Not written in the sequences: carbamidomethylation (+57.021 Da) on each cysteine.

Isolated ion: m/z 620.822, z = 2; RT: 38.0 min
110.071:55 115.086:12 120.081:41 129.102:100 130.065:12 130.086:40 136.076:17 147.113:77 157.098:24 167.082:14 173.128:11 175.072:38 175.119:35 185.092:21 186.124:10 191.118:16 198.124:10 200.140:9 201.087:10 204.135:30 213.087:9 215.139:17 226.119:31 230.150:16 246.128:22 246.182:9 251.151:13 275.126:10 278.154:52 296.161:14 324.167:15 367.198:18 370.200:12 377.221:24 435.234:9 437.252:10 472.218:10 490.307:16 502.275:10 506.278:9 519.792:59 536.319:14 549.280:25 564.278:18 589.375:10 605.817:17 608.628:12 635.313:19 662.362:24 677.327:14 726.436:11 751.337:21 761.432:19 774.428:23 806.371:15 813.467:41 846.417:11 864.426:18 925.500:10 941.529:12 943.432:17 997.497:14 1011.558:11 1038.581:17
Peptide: DSPQSHVLVMK [99%]
Modified residues: none | Elemental formula: C53H89N15O17S | Theoretical neutral mass: 1239.6282 Da | Share of listed intensity explained: 50% | Cleavages seen: 9 of 10 | Taxon: Homo sapiens
Assignments: 110.07: immonium H, 129.10: y1-H2O, 130.09: y1-NH3, 147.11: y1, 175.07: a2, 278.15: y2, 324.17: SHV internal, 377.22: y3, 437.25: SHVL internal, 490.31: y4, 519.79: y9^2, 549.28: PQSHV internal, 589.38: y5, 662.36: PQSHVL internal, 726.44: y6, 751.34: b7, 813.47: y7, 846.42: b8-H2O, 864.43: b8, 941.53: y8, 1038.58: y9

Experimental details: The biological source of the sample is Homo sapiens. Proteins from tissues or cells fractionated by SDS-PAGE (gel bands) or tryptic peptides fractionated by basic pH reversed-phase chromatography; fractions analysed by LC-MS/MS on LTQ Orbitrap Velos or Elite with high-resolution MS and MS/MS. Experimental condition: clinical group: histologically normal; time: adult; material: frontal cortex; extract: basic reversed-phase peptide fractionation; method: basic reversed-phase fractionation, LTQ Orbitrap Elite; fraction: 02. Precursors were fragmented using HCD.